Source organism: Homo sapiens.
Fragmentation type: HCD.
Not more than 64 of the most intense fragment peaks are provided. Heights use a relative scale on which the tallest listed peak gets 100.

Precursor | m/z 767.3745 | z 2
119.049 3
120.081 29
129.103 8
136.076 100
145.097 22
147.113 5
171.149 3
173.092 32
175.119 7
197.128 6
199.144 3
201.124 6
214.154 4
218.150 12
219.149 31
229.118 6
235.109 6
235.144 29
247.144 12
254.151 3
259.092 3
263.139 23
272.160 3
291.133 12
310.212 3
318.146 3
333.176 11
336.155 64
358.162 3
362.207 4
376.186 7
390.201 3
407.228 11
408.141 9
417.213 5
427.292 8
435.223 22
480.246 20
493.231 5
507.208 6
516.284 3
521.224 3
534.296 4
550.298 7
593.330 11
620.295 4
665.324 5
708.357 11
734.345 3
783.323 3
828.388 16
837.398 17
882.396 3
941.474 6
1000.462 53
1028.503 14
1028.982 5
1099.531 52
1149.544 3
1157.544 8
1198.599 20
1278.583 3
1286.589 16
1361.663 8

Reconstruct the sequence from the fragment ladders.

A precursor at m/z 767.3745 with charge 2+ means a neutral mass of 1532.734 Da.

y ions in order from the C-terminus, measured from water plus a proton (19.018):
y1 147.113: +128.095 = K
y2 218.150: +71.037 = A
y3 333.176: +115.026 = D
y4 480.246: +147.070 = F
y5 593.330: +113.084 = L/I
y6 708.357: +115.027 = D
y7 837.398: +129.041 = E
y8 1000.462: +163.064 = Y
y9 1099.531: +99.069 = V
y10 1198.599: +99.068 = V
y11 1361.663: +163.064 = Y
How far from the last y ion to MH+? 172.08 = a gap (could be A + T, in either order)

b series, N-terminal residue first, counted from a proton (1.007):
b2 173.092: +172.085 = a gap (could be A + T, in either order)
b3 336.155: +163.063 = Y
b4 435.223: +99.068 = V
b5 534.296: +99.073 = V

So far the sequence reads <172.085>YVVYEDLFDAK, with masses in place of the unread parts. L is written for L/I.

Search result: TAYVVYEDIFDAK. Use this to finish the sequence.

TA accounts for the 172.085 gap (calc. 172.085).
Whole peptide: calculated 1532.740 Da, measured 1532.734.

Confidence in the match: 0.99
Annotated peaks: 136.076 = immonium Y; 336.155 = b3+; 1000.462 = y8+; 1099.531 = y9+; 173.092 = b2+; 120.081 = immonium F; 235.144 = internal YV-CO; 263.139 = internal YV; 145.097 = a2+; 435.223 = b4+; 480.246 = y4+; 1198.599 = y10+; 837.398 = y7+; 218.150 = y2+; 333.176 = y3+; 708.357 = y6+; 593.330 = y5+; 407.228 = a4+; 408.141 = internal YED; 129.103 = y1-H2O+; 1361.663 = y11+; 235.109 = internal AY; 229.118 = internal DI; 507.208 = internal VYED; 201.124 = y2-NH3+; 147.113 = y1+; 417.213 = b4-H2O+; 534.296 = b5+; 362.207 = internal YVV; 521.224 = internal YEDI; 171.149 = internal VV-CO; 516.284 = b5-H2O+; 199.144 = internal VV; 358.162 = internal EDI; 318.146 = b3-H2O+
Likely co-fragmented peptide: FVEESIYDEFVR (2+), giving 175.119 = y1+; 247.144 = b2+; 376.186 = b3+; 550.298 = y4+; 665.324 = y5+; 828.388 = y6+; 941.474 = y7+; 1028.503 = y8+; 1157.544 = y9+; 1286.589 = y10+